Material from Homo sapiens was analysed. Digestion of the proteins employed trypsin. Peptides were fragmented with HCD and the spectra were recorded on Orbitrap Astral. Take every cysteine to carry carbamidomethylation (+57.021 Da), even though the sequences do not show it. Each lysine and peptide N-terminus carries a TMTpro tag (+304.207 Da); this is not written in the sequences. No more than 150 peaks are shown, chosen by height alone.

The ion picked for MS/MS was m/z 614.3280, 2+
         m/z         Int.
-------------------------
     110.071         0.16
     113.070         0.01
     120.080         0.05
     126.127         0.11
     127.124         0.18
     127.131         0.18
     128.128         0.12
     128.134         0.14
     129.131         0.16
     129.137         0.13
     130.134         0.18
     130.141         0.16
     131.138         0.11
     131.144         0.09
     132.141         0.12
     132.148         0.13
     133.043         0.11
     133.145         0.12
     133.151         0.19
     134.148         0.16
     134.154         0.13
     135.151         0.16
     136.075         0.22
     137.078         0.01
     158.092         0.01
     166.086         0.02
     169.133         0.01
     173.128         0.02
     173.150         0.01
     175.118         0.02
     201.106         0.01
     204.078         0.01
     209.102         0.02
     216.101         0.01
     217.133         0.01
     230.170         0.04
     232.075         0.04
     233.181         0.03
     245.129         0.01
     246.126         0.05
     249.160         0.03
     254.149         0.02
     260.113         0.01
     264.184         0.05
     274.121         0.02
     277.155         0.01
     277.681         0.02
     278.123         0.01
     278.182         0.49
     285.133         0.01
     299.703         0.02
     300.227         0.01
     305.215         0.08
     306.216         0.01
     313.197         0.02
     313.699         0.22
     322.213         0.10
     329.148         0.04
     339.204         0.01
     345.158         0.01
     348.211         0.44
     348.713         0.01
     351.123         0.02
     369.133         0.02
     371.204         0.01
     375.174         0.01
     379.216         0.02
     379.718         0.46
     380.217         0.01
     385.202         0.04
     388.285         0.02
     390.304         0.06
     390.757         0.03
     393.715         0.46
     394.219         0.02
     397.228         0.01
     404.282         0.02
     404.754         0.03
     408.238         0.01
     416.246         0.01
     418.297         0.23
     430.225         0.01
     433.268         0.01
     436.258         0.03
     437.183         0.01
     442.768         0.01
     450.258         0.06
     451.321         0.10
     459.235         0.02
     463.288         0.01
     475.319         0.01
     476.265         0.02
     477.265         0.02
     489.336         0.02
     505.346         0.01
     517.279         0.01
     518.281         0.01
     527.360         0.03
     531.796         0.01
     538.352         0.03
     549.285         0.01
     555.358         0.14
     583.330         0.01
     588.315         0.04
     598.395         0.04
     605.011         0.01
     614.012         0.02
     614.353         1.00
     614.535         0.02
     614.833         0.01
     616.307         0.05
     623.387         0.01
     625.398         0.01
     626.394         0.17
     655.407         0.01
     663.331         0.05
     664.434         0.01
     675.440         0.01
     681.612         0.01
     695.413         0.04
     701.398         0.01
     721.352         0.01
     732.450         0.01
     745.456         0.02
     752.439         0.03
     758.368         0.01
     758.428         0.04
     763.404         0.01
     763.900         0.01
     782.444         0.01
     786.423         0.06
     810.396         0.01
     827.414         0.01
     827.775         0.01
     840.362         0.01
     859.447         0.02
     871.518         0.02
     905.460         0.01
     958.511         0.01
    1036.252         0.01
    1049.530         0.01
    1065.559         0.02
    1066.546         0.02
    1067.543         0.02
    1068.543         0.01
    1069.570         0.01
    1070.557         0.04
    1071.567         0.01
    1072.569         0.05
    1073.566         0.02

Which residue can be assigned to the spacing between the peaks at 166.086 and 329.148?
With a residue mass of 163.063, tyrosine (Y) matches the gap of 163.062.

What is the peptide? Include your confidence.
IHACLYF [probable]

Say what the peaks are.
Imm-H (110.071), Imm-F (120.080), reporter (126.127), reporter (127.124), reporter (127.131), reporter (128.128), reporter (128.134), reporter (129.131), reporter (129.137), reporter (130.134), reporter (130.141), reporter (131.138), reporter (131.144), reporter (132.141), reporter (132.148), Imm-C(cam) (133.043), reporter (133.145), reporter (133.151), reporter (134.148), reporter (134.154), reporter (135.151), Imm-Y (136.075), Imm-Y isotope (137.078), y1 (166.086), cleaved tag (305.215), cleaved tag isotope (306.216), y2 (329.148), internal ACL (345.158), internal HAC (369.133), a1 (390.304), b4^2+ (393.715), b4^2+ isotope (394.219), b1 (418.297), internal CLY (437.183), b5^2+ (450.258), a2 (527.360), b2 (555.358), a3 (598.395), b3 (626.394), a4 (758.428), b4 (786.423)

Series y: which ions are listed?
y1 and y2.

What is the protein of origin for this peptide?
Septin-11 (SEPTIN11, Q9NVA2), residues 147 to 153.

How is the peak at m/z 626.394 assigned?
The signal at m/z 626.394 corresponds to b3, namely the first 3 residues (IHA), charge 1+.